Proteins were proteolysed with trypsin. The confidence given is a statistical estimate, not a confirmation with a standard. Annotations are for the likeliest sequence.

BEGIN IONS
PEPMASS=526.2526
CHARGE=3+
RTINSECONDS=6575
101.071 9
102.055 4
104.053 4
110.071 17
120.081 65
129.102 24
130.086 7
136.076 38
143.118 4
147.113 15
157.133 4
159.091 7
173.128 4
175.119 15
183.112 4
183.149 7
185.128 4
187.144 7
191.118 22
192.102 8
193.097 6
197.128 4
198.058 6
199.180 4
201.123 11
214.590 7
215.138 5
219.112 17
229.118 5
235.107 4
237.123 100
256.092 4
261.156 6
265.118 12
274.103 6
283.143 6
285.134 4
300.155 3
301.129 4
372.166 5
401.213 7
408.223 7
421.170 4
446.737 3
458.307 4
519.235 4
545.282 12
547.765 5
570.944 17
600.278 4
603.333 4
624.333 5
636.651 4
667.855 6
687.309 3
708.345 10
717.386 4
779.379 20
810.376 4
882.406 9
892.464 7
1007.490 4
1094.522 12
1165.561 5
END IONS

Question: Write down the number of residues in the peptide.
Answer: 13 residues in total.

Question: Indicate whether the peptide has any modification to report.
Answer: No modification to report.

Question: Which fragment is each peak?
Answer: {"147.113": "y1 +K", "261.156": "y2 +N", "408.223": "y3 +F", "545.282": "y4 +H", "708.345": "y5 +Y", "779.379": "y6 +A", "892.464": "y7 +I", "446.737": "y7++", "1007.490": "y8 +D", "1094.522": "y9 +S", "547.765": "y9++", "1165.561": "y10 +A", "265.118": "b2 +TY", "129.102": "y1-H2O", "130.086": "y1-NH3", "237.123": "a2", "157.133": "int IA-CO", "185.128": "int IA", "191.118": "int FA-CO", "201.123": "int DI-CO", "219.112": "int FA", "229.118": "int DI", "235.107": "int AY", "256.092": "int ASD-H2O", "274.103": "int ASD", "285.134": "int HF", "300.155": "int DIA", "301.129": "int YH", "372.166": "int AYH", "421.170": "int FASD", "519.235": "int AYHF", "110.071": "imm H", "120.081": "imm F", "136.076": "imm Y"}

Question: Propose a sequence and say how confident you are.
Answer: TYFASDIAYHFNK
Estimated probability: 0.99

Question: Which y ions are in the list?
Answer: y1, y2, y3, y4, y5, y6, y7, y8, y9 and y10.

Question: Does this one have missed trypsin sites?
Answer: It has none.

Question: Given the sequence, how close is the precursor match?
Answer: The error is +0.1 ppm, given a calculated m/z of 526.2525.